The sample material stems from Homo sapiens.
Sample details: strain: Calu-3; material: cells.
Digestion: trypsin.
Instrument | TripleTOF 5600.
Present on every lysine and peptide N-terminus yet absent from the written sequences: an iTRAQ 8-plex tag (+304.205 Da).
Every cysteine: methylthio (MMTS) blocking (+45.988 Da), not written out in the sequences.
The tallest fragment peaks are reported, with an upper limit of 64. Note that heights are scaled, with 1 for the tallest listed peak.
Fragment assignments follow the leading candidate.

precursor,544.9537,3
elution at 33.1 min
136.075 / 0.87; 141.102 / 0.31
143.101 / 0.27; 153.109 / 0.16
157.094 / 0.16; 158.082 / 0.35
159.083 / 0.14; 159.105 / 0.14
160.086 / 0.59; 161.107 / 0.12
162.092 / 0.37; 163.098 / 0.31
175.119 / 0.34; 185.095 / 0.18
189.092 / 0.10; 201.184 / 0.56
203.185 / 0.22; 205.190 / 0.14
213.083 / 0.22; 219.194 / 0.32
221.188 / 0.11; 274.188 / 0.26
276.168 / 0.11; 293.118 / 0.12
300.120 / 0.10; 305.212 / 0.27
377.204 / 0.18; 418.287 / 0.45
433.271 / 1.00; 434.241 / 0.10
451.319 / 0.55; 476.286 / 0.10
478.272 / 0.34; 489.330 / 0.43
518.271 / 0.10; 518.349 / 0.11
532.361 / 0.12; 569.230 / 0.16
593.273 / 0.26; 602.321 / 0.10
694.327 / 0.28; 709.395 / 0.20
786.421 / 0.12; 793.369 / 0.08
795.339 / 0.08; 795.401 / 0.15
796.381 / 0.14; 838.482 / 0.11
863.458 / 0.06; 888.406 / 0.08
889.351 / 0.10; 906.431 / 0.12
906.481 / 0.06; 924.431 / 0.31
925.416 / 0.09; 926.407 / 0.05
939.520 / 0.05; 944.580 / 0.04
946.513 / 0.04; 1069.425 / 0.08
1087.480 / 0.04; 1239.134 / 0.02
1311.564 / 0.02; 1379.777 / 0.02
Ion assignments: b1+ at 433.271, immonium Y at 136.075, y1+ at 175.119, y4+ at 478.272, y8+ at 924.431, y6+ at 694.327, tag ion at 305.212, y8-H2O+ at 906.431, y2+ at 276.168, b5+ at 939.520, y9+ at 1087.480
Peptide call: QLYETTDTTTR - 0.90
Mods: only the fixed ones | Chemical formula: C62[13C]7H113N18[15N]O26 | Share of listed intensity explained: 28% | Bonds covered: 7 of 10 | Protein: Exportin-7 (XPO7, Q9UIA9) | Position in protein: 17-27 | Species: Homo sapiens | Neutral mass: 1631.839 Da | Order not shown by the fragments: E4-T5, T6-D7